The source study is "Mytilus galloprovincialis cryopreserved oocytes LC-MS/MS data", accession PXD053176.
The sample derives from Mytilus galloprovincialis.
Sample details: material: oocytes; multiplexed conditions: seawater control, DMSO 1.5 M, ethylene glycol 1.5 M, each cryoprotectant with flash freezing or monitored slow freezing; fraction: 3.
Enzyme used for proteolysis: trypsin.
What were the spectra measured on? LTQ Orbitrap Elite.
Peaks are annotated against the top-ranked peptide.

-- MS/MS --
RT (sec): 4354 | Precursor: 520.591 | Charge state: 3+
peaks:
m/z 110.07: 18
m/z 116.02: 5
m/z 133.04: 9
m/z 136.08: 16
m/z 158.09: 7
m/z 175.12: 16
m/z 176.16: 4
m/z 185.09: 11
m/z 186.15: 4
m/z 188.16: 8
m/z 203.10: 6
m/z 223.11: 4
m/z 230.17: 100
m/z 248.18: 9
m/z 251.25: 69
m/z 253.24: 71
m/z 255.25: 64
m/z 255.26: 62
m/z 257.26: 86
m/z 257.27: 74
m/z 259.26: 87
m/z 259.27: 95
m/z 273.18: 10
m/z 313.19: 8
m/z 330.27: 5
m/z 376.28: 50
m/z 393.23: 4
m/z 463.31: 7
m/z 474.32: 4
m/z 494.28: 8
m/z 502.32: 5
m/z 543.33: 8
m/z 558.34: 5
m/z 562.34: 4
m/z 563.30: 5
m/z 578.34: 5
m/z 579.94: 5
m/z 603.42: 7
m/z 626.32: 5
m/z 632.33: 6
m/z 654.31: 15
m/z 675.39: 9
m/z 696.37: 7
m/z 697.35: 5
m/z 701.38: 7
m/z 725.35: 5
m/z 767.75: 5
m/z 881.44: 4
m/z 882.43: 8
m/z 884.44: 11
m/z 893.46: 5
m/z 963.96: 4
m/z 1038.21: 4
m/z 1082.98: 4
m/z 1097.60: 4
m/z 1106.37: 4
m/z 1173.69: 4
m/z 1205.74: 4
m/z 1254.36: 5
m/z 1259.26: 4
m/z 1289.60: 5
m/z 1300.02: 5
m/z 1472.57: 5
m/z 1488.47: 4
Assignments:
376.28  y1 +K(+229.16)
463.31  y2 +S
578.34  y3 +D
675.39  y4 +P
393.23  b1 +(+229.16)-Y
494.28  b2 +T
654.31  b3 +C(+57.02)
725.35  b4 +A
626.32  a3
697.35  a4
133.04  Imm-C(cam)
136.08  Imm-Y
230.17  cleaved tag
Peptide call: (+229.16)-YTC(+57.02)AC(+57.02)PDSK(+229.16), 90%
PTMs: a TMT 6/10/11-plex tag on the N-terminus, carbamidomethylation on C3, carbamidomethylation on C5 and a TMT 6/10/11-plex tag on K9; Elemental formula: C60[13C]8H108N14[15N]2O21S2; Backbone bonds with an ion: 8 of 8; Observed mass: 1558.751 Da